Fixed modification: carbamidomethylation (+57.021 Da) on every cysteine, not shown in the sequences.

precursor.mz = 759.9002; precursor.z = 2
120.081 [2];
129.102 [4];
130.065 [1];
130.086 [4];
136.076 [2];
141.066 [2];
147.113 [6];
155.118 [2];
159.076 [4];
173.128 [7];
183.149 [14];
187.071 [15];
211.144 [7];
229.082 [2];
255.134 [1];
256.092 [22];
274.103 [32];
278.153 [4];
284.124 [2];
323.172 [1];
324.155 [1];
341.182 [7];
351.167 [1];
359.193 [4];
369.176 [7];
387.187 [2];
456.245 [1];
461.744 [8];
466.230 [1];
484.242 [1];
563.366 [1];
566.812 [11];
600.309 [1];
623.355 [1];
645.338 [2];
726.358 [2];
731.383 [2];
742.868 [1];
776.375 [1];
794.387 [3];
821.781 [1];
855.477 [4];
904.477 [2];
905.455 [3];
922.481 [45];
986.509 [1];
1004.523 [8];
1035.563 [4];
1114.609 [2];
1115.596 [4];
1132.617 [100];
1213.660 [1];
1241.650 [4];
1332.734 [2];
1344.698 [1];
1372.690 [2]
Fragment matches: y_1-H2O (129.102); y_1-NH3 (130.086); Y immonium (136.076); y_1 (147.113); a_2 (159.076); internal IP-CO (183.149); b_2 (187.071); internal IP (211.144); b_3-H2O (256.092); b_3 (274.103); y_2 (278.153); a_4 (359.193); b_4-H2O (369.176); b_4 (387.187); a_5 (456.245); y_7²⁺ (461.744); b_5-H2O (466.230); b_5 (484.242); internal PIPVR (563.366); y_9²⁺ (566.812); y_10²⁺ (623.355); internal PVRYE (645.338); y_5 (726.358); internal PVRYEM (776.375); y_7-H2O (904.477); y_7-NH3 (905.455); y_7 (922.481); y_8 (1035.563); y_9-H2O (1114.609); y_9-NH3 (1115.596); y_9 (1132.617); a_11 (1213.660); b_11 (1241.650); y_11 (1332.734); a_12 (1344.698); b_12 (1372.690)
Best candidate: GESIPIPVRYEMK [very strong, 99%]
Chemical formula: C68H111N17O20S | Calculated mass: 1517.7912 Da | Precursor mass error: -3.5 ppm | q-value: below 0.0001 | Source protein: Digestive cysteine proteinase 2 (LOC113494464, A0A7E5VJZ2) | Residues whose order the peaks leave open: G1-E2, P7-V8, R9-E11

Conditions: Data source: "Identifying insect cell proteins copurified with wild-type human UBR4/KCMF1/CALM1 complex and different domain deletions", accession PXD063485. Organism(s): Trichoplusia ni. Recorded for this sample: strain: High Five cells; material: purified recombinant human UBR4/KCMF1/CALM1 complex with copurified insect proteins; extract: HisTrap affinity and size-exclusion purification. Protein digestion was performed with trypsin. These are HCD spectra acquired on Orbitrap Exploris 480.